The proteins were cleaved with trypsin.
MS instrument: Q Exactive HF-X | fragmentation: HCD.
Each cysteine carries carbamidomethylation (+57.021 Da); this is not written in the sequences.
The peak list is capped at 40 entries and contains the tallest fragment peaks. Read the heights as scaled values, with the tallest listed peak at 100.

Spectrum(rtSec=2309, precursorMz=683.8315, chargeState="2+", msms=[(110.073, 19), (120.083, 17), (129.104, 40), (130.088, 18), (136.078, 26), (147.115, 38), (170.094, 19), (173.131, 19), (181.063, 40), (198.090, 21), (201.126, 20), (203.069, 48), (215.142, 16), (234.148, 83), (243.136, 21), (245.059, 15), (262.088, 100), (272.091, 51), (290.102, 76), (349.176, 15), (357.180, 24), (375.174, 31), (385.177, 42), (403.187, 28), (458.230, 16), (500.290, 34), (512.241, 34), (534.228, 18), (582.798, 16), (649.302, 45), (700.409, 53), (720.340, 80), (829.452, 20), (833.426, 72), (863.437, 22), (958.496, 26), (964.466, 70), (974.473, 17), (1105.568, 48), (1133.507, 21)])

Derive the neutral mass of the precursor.
1365.648 Da, i.e. (m/z − 1.00728) × 2.

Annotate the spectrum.
147.115 y1, 234.148 y2, 349.176 y3, 512.241 y4, 649.302 y5, 720.340 y6, 833.426 y7, 964.466 y8, 582.798 y10^2+, 203.069 b2, 290.102 b3, 403.187 b4, 534.228 b5, 1133.507 b10, 129.104 y1-H2O, 130.088 y1-NH3, 272.091 b3-H2O, 385.177 b4-H2O, 173.131 int SL-CO, 201.126 int SL, 110.073 immonium H, 136.078 immonium Y

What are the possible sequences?
  SDSLMIAHYDSK | very high

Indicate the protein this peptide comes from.
Regulatory protein MsrR (CKN69_10095, A0A5F0MC31, Carnobacterium divergens), residues 83 to 94 (other genes whose proteins hold it: 2).

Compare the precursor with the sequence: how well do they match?
Taking 683.8190 as the calculated m/z, the error equals +18.3 ppm.

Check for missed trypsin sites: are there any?
No missed cleavages.